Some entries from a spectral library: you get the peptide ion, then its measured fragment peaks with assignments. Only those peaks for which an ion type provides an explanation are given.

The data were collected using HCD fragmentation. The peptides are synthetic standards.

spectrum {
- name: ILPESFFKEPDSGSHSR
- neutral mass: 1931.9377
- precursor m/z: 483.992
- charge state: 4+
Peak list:
(110.071,0.074) imm. H, (120.081,0.362) imm. F, (175.119,0.097) y1, (185.092,0.061) int PD-CO, (199.108,0.525) int PE-CO, (199.180,0.869) a2
(207.113,0.153) int SF-CO, (209.091,0.045) int PE-H2O, (213.087,0.102) int PD, (227.103,0.327) int PE, (227.175,0.182) b2, (235.107,0.139) int SF
(262.151,0.132) y2, (272.135,0.042) y5²⁺, (276.171,0.233) int FK, (296.124,0.073) int PES-H2O, (306.646,0.048) y6-H2O²⁺, (314.134,0.194) int PES
(315.651,0.187) y6²⁺, (346.139,0.105) int ESF-H2O, (364.151,0.073) int ESF, (373.164,0.055) y7²⁺, (382.179,0.068) int SFF, (387.203,0.043) int FKE-H2O
(399.209,0.120) y3, (405.212,0.088) int FKE, (412.685,0.070) y8-H2O²⁺, (421.691,0.278) y8²⁺, (461.202,0.091) int PESF, (477.207,0.124) y9-H2O²⁺
(486.243,0.087) y4, (543.263,0.209) y5, (550.260,0.077) y10²⁺, (552.284,0.047) int FFKE, (608.270,0.045) int PESFF, (612.285,0.055) y6-H2O
(613.274,0.045) y6-NH3, (623.793,0.053) y11²⁺, (630.295,0.694) y6, (728.302,0.044) y7-NH3, (740.845,0.057) y13²⁺, (745.323,0.290) y7
(824.365,0.072) y8-H2O, (825.354,0.078) y8-NH3, (842.375,1.000) y8, (953.411,0.079) y9-H2O, (971.417,0.255) y9, (1099.515,0.097) y10
}
Confidence in the match: secure

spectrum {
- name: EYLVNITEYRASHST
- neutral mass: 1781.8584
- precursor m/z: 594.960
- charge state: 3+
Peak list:
(110.071,0.450) imm. H, (136.076,0.445) imm. Y, (185.165,0.311) int LV-CO, (200.139,0.618) int NI-CO, (207.097,0.129) y2, (213.160,0.190) int LV
(214.119,0.346) int VN, (215.138,0.155) int IT, (228.134,0.250) int NI, (265.118,1.000) a2, (275.102,0.160) b2-H2O, (293.113,0.454) b2
(327.201,0.271) int LVN, (344.154,0.160) y3, (388.186,0.514) b3-H2O, (406.197,0.109) b3, (487.254,0.138) b4-H2O, (517.235,0.139) y9-H2O²⁺
(526.241,0.508) y9²⁺, (573.779,0.116) y10-H2O²⁺, (582.784,0.367) y10²⁺, (630.803,0.245) y11-H2O²⁺, (631.298,0.306) y11-NH3²⁺, (639.807,0.970) y11²⁺
(658.322,0.177) y6, (680.332,0.163) y12-H2O²⁺, (680.837,0.191) y12-H2O²⁺+i, (689.342,0.626) y12²⁺, (745.881,0.220) y13²⁺, (821.392,0.291) y7
(950.432,0.243) y8, (1051.478,0.961) y9, (1164.555,0.150) y10, (1278.606,0.110) y11
}
Confidence in the match: secure